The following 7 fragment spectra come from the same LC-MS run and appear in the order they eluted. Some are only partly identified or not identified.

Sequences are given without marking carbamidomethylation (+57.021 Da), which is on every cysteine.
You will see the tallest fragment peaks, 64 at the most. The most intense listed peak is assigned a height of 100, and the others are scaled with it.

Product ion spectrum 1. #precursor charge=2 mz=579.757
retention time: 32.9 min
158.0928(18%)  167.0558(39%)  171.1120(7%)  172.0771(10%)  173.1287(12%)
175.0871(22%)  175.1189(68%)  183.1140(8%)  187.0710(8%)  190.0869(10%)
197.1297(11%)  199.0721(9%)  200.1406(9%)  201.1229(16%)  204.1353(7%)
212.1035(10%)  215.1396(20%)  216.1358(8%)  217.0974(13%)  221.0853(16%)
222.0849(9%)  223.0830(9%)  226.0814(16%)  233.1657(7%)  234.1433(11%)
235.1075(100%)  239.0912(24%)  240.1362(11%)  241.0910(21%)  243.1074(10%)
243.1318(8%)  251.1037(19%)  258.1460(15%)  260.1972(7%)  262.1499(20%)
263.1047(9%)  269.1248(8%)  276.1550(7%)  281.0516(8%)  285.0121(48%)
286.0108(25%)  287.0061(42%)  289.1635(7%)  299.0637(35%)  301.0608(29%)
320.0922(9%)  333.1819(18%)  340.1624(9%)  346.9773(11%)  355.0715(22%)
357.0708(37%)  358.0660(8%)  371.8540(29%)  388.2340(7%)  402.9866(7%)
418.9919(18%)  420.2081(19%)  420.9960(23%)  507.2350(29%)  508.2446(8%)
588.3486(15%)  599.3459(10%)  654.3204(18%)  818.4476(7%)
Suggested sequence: DFNQFSSGEK
Estimated probability: 0.99
Modifications: none
Formula: C50H71N13O19
Theoretical neutral mass: 1157.4989 Da
Matched intensity: 19%
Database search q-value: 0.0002
Residues whose order the peaks leave open: D1-F2, N3-Q4, E9-K10
Annotated peaks: 235.11 = a2; 507.24 = y5; 420.21 = y4; 654.32 = y6; 333.18 = y3; 258.15 = y2-H2O; 263.10 = b2; 276.16 = y2

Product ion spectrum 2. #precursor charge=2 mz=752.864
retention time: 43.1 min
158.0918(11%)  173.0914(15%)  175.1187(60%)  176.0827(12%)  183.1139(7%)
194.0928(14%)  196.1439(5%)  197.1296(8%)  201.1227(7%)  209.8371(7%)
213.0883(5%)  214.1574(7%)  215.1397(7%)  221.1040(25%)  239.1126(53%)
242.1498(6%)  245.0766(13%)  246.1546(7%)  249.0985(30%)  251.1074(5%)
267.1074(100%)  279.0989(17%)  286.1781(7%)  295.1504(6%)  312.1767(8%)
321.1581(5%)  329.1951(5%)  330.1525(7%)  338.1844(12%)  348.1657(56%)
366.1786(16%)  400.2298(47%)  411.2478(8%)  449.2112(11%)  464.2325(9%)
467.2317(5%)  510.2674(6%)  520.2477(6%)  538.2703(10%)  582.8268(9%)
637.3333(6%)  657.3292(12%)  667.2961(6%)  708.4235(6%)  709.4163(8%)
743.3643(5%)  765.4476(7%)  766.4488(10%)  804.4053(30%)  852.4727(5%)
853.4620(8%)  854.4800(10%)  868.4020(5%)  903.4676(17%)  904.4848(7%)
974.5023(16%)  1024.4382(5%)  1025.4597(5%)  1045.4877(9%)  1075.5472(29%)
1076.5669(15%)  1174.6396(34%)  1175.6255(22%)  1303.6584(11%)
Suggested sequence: HEVTAVFAADAM[Oxidation]AR
Estimated probability: 0.99
Modifications: oxidation on M12
Formula: C64H101N19O21S
Theoretical neutral mass: 1503.7140 Da
Matched intensity: 56%
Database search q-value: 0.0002
Residues whose order the peaks leave open: H1-E2, F7-D10, A11-M12
Annotated peaks: 267.11 = b2; 175.12 = y1; 348.17 = b3-H2O; 239.11 = a2; 400.23 = y4-CH4SO; 249.10 = b2-H2O; 804.41 = y8-CH4SO; 903.47 = y9-CH4SO; 366.18 = b3; 173.09 = internal TA; 338.18 = a3; 158.09 = y1-NH3; 449.21 = b4-H2O; 538.27 = b5; 464.23 = y4; 201.12 = internal VT; 183.11 = internal VT-H2O; 246.15 = y2; 520.25 = b5-H2O; 510.27 = a5; 637.33 = b6; 329.20 = y3-CH4SO; 467.23 = b4; 868.40 = y8

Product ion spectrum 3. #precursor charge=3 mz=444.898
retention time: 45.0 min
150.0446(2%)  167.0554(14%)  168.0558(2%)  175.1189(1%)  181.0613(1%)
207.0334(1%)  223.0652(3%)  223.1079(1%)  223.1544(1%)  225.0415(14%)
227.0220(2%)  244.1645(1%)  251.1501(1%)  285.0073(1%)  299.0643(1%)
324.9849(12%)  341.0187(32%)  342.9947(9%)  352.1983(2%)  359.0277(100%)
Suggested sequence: EDAGSYTLHIVK
Estimated probability: 0.60
Annotated peaks: none made

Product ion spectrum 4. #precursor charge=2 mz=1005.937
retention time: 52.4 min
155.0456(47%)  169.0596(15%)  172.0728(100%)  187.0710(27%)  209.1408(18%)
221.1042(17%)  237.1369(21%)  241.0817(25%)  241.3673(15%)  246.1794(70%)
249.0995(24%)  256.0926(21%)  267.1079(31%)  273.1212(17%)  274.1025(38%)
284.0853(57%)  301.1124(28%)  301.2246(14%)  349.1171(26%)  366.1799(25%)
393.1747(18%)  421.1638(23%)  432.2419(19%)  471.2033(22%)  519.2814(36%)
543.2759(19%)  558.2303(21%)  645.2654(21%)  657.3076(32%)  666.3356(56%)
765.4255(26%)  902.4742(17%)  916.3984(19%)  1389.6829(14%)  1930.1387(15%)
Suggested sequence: GNEEGDSSGFEHVFSGEVK
Estimated probability: 0.90
Modifications: none
Formula: C85H123N23O34
Theoretical neutral mass: 2009.8603 Da
Matched intensity: 63%
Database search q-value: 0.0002
Residues whose order the peaks leave open: G1-N2, E4-E11, G16-E17, V18-K19
Annotated peaks: 172.07 = b2; 246.18 = y2; 284.09 = b3-NH3; 666.34 = y6; 155.05 = b2-NH3; 274.10 = internal SGE; 519.28 = y5; 267.11 = internal EH; 301.11 = b3; 187.07 = internal EG; 765.43 = y7; 249.10 = internal EH-H2O; 256.09 = internal SGE-H2O; 432.24 = y4; 273.12 = a3; 902.47 = y8; 169.06 = internal EG-H2O

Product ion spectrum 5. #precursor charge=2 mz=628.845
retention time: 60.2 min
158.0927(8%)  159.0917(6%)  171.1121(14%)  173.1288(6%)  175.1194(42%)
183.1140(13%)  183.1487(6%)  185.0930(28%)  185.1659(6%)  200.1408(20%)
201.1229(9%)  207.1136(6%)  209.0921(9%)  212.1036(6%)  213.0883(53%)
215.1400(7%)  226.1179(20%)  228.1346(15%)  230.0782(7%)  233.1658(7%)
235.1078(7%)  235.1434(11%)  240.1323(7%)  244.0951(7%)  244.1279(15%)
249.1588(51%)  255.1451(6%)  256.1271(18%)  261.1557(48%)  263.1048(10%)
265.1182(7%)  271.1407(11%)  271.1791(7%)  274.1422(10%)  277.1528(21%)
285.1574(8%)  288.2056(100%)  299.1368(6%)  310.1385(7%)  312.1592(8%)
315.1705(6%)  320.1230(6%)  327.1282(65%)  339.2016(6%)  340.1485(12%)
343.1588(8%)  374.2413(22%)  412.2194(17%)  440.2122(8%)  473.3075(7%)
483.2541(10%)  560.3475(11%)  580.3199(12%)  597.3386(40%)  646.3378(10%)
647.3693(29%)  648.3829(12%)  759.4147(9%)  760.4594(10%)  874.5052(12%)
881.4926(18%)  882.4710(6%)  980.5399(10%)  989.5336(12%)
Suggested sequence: GLPDNISSVLNK
Estimated probability: 0.99
Modifications: none
Formula: C54H93N15O19
Theoretical neutral mass: 1255.6772 Da
Matched intensity: 18%
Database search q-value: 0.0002
Residues whose order the peaks leave open: G1-L2, N11-K12
Annotated peaks: 261.16 = y2; 647.37 = y6; 374.24 = y3; 244.13 = y2-NH3; 171.11 = b2; 989.53 = y9; 874.51 = y8; 560.35 = y5; 760.46 = y7; 473.31 = y4

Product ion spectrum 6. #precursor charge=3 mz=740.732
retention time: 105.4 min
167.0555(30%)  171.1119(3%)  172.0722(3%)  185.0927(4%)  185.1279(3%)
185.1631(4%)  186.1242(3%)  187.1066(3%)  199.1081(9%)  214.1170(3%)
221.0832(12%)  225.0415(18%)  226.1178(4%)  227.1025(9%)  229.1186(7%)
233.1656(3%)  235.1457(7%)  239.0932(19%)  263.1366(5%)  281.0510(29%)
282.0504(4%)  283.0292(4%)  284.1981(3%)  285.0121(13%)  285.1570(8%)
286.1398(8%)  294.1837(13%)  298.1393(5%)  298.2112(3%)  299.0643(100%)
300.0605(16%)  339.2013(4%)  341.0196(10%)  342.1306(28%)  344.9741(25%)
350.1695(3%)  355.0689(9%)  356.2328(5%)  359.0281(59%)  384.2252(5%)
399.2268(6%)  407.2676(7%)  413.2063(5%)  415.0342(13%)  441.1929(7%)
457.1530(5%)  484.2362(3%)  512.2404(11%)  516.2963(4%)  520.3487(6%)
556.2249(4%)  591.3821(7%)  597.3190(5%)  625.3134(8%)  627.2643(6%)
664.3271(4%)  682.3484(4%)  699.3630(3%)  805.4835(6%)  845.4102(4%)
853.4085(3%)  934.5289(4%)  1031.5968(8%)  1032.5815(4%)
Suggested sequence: LGNVESVYVIDPEDVALLFK
Estimated probability: 0.90
Modifications: none
Formula: C103H162N22O32
Theoretical neutral mass: 2219.1726 Da
Matched intensity: 14%
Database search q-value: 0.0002
Residues whose order the peaks leave open: L1-G2, E5-V7, Y8-D11, D14-V15, F19-K20
Annotated peaks: 294.18 = y2; 1031.60 = y9; 285.16 = b3; 407.27 = y3; 591.38 = y5; 520.35 = y4; 805.48 = y7; 384.23 = b4; 356.23 = a4; 845.41 = b8-NH3; 934.53 = y8; 682.35 = b7-NH3; 516.30 = y9++; 171.11 = b2; 699.36 = b7

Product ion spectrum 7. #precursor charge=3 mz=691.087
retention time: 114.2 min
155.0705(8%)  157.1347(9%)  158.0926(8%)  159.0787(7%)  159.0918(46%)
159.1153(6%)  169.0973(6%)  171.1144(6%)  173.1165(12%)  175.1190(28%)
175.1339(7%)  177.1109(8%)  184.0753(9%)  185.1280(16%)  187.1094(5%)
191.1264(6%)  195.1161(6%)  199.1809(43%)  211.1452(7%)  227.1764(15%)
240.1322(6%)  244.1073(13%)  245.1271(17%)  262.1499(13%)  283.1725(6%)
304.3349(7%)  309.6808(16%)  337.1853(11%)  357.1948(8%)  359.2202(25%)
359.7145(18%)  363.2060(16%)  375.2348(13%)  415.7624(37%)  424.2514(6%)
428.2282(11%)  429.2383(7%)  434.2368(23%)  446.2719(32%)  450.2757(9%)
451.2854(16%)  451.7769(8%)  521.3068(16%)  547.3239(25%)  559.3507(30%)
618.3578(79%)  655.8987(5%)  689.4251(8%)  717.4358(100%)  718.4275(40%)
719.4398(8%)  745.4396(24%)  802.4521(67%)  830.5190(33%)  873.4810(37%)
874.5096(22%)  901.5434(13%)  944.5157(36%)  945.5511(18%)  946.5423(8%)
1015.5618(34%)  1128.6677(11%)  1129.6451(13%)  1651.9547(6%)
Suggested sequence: LLPPPAALAVLAAAGWIALSR
Estimated probability: 0.99
Modifications: none
Formula: C99H163N25O23
Theoretical neutral mass: 2070.2354 Da
Matched intensity: 48%
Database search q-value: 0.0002
Residues whose order the peaks leave open: P4-V10
Annotated peaks: 802.45 = y7; 159.09 = immonium W; 199.18 = a2; 873.48 = y8; 944.52 = y9; 1015.56 = y10; 446.27 = y4; 559.35 = y5; 175.12 = y1; 547.32 = internal PPPAAL; 745.44 = y6; 434.24 = internal PPPAA; 874.51 = y18++; 245.13 = y2-NH3; 521.31 = internal PPAALA; 227.18 = b2; 262.15 = y2; 375.23 = y3; 1128.67 = y11; 428.23 = internal AGWI; 337.19 = internal PPAA; 158.09 = y1-NH3; 429.24 = y4-NH3; 240.13 = internal PAA; 424.25 = internal PAALA

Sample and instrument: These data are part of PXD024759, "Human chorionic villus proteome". The sample was taken from Homo sapiens. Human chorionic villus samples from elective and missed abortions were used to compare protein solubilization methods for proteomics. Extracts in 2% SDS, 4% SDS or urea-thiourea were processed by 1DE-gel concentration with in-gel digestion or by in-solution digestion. Experimental condition: material: chorionic villus. The proteins underwent trypsin digestion. The spectra were recorded on Q Exactive.